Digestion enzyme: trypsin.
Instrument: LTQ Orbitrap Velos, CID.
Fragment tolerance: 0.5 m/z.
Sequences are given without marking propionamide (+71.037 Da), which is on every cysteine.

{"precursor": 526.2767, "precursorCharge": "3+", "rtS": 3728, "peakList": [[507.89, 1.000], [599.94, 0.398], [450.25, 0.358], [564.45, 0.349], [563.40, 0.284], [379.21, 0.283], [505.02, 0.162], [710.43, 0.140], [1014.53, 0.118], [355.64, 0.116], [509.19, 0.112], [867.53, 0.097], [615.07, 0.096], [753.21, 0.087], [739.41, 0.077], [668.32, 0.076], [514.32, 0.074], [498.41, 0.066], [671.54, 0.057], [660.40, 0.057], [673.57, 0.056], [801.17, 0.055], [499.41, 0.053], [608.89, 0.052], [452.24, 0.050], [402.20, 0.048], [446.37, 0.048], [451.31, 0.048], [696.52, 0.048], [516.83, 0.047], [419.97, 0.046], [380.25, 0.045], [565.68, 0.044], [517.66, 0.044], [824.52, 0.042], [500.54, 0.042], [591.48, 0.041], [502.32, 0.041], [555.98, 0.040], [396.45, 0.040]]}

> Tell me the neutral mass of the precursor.
A neutral mass of 1575.808 Da follows from (m/z − 1.00728) × 3.

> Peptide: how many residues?
Residue count: 15.

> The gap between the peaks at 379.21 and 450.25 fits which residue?
A difference of 71.04 is observed; it matches alanine (A), residue mass 71.04.

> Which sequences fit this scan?
LPGALSEAQM[+15.9949]LAFGR (prob. 99%)

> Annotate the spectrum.
507.89 [b10(2+)] | 599.94 [b12(2+)] | 450.25 [y4] | 564.45 [b11(2+)] | 563.40 [y5 or y10(2+)] | 379.21 [y3] | 710.43 [y6] | 1014.53 [b10] | 355.64 [y6(2+)] | 867.53 [b9] | 739.41 [b8] | 668.32 [b7] | 673.57 [b13(2+)] | 452.24 [b5] | 451.31 [y4 iso1] | 419.97 [y7(2+)] | 380.25 [y3 iso1]

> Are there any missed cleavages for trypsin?
No site was missed.